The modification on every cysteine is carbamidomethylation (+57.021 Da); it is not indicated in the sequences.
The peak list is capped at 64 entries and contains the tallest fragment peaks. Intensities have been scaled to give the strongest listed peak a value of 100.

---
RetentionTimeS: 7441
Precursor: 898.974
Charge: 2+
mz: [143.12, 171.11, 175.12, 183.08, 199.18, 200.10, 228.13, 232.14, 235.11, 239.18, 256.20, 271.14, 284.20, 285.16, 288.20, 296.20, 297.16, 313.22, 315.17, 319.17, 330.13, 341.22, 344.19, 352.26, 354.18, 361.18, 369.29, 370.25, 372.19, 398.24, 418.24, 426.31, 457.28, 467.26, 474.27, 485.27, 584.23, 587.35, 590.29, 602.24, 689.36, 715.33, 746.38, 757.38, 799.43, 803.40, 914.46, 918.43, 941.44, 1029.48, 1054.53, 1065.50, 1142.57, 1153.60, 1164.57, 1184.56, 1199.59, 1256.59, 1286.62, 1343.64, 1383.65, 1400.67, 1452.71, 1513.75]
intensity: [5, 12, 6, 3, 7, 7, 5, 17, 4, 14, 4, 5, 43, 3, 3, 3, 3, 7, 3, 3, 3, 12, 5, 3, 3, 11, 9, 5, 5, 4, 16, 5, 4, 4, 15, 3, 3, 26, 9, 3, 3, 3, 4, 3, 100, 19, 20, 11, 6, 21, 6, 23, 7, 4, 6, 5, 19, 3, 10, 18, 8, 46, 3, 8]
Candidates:
- IGIIGGSGLDDPDILEGR	99%
Share of listed intensity explained: 62%
Cleavages seen: 15 of 17
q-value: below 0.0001
Protein: Purine nucleoside phosphorylase (A0A8C4EDW4)
Position in protein: 9-26
Species: Dicentrarchus labrax
Order not shown by the fragments: I1-G2, P12-D13
Fragment matches:
| m/z | ion |
|---|---|
| 143.12 | a2 |
| 171.11 | b2 |
| 175.12 | y1 |
| 228.13 | internal IGG |
| 232.14 | y2 |
| 256.20 | a3 |
| 284.20 | b3 |
| 315.17 | internal IGGS |
| 341.22 | internal GIIG |
| 361.18 | y3 |
| 474.27 | y4 |
| 587.35 | y5 |
| 757.38 | y15++ |
| 799.43 | y7 |
| 914.46 | y8 |
| 1029.48 | y9 |
| 1142.57 | y10 |
| 1199.59 | y11 |
| 1286.62 | y12 |
| 1343.64 | y13 |
| 1400.67 | y14 |
| 1513.75 | y15 |
Likely co-fragmented peptide: AQALDRDGNLVDDFVFDGGVGDVGSR (3+), giving b2 200.10, b3 271.14, y3 319.17, y4 418.24, y6 590.29, y7 689.36, y8 746.38, y9 803.40, y10 918.43, b9 941.44, b10 1054.53, y11 1065.50, b11 1153.60, y12 1164.57, b13 1383.65

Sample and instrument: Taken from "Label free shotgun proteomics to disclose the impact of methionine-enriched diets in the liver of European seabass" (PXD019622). Source species: Dicentrarchus labrax. The sample was digested using trypsin. Note that the instrument was Q Exactive.